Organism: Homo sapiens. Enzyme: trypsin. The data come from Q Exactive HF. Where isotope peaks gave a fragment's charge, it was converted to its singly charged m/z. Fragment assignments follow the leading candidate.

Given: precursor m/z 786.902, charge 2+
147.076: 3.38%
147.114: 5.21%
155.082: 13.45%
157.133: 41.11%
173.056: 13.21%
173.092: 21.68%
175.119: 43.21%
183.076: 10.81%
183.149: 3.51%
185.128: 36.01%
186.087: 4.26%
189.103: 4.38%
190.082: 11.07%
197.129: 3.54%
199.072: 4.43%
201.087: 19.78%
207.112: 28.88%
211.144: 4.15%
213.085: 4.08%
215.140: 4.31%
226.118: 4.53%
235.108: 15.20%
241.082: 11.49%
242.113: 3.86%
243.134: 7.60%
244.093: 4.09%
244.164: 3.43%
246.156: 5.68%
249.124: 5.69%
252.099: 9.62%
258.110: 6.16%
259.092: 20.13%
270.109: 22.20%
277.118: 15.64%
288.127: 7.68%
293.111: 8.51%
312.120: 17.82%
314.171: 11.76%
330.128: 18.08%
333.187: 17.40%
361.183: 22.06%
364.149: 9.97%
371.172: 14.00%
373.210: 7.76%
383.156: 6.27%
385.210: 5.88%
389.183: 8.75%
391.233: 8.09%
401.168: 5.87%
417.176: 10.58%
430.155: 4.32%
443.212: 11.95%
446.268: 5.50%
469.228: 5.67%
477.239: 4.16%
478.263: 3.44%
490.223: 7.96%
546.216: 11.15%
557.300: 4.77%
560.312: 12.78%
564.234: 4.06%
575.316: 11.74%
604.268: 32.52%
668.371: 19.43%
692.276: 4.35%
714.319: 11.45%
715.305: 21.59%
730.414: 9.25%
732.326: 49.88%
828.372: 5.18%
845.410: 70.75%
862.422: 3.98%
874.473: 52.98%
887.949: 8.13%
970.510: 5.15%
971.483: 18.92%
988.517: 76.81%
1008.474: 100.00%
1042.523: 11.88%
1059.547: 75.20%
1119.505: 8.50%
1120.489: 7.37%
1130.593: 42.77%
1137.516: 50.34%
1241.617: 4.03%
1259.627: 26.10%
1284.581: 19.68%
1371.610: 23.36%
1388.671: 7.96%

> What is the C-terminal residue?
R, that is, arginine.

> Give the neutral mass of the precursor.
Subtract 1.00728 from the m/z and multiply the result by 2: 1571.789 Da.

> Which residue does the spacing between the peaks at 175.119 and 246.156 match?
A difference of 71.037 is observed; it matches alanine (A), residue mass 71.037.

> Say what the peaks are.
157.133  a2
175.119  y1
185.128  b2
246.156  y2
312.120  internal EEA-H2O
314.171  b3
330.128  internal EEA
333.187  y3
401.168  internal EEAA
443.212  b4
446.268  y4
560.312  y5
730.414  y7
874.473  y9
970.510  y10-H2O
971.483  y10-NH3
988.517  y10
1042.523  y11-NH3
1059.547  y11
1130.593  y12
1241.617  y13-H2O
1259.627  y13
1388.671  y14

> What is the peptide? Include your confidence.
ALEEAANSGGLNLSAR - near certain

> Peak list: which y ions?
y1, y2, y3, y4, y5, y7, y9, y10, y11, y12, y13 and y14.

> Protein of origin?
Leucine-rich repeat and calponin homology domain-containing protein 1 (LRCH1, Q9Y2L9), residues 66 to 81.

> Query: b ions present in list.
b2, b3 and b4.